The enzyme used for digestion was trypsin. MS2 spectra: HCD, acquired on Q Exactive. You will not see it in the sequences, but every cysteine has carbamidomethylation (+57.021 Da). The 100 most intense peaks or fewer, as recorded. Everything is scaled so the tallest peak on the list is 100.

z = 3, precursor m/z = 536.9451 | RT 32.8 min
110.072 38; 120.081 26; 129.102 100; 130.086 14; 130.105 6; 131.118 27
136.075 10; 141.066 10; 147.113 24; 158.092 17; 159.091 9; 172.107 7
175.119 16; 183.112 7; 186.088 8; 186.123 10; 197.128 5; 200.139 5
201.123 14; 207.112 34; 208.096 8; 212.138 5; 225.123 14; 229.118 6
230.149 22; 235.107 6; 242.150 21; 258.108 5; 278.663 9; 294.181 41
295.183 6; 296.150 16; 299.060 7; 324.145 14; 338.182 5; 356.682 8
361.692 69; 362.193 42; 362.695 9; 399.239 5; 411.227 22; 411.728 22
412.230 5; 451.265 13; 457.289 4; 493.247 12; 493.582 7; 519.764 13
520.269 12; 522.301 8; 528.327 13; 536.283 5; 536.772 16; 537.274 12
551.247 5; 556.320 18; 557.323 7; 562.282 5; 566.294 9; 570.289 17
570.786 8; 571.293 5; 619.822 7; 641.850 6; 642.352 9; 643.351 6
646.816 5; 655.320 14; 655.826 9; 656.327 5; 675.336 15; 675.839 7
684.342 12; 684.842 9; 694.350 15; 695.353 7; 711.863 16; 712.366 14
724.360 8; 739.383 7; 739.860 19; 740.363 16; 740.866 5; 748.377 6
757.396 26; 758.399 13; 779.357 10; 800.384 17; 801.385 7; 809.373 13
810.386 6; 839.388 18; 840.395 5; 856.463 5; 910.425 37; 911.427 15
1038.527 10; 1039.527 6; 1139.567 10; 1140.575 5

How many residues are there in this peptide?
13 residues in total.

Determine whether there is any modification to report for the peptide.
No, nothing to report.

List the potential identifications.
LQEVTKTDQDLYR
ID confidence: 0.99

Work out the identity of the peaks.
175.119 [y(1)] | 338.182 [y(2)] | 451.265 [y(3)] | 566.294 [y(4)] | 694.350 [y(5)] | 809.373 [y(6)] | 910.425 [y(7)] | 1038.527 [y(8)] | 519.764 [y(8)²⁺] | 1139.567 [y(9)] | 570.289 [y(9)²⁺] | 619.822 [y(10)²⁺] | 684.342 [y(11)²⁺] | 748.377 [y(12)²⁺] | 242.150 [b(2)] | 158.092 [y(1)-NH3] | 675.336 [y(11)-H2O²⁺] | 739.860 [y(12)-NH3²⁺] | 225.123 [b(2)-NH3] | 136.075 [imm Y] | 520.269 [y(8)²⁺ isotope] | 570.786 [y(9)²⁺ isotope] | 675.839 [y(11)-H2O²⁺ isotope] | 684.842 [y(11)²⁺ isotope] | 695.353 [y(5) isotope] | 740.363 [y(12)-NH3²⁺ isotope] | 740.866 [y(12)-NH3²⁺ 2nd isotope] | 911.427 [y(7) isotope] | 1039.527 [y(8) isotope] | 1140.575 [y(9) isotope]

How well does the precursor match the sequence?
m/z calculated: 536.9458. Resulting error: -1.3 ppm.

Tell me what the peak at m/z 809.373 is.
It is y(6) at m/z 809.373: the last 6 residues (DQDLYR), charge 1+.

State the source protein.
Receptor-type tyrosine-protein phosphatase kappa (PTPRK, Q15262), residues 257 to 269.

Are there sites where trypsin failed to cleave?
Yes, 1; the enzyme did not cut after K6.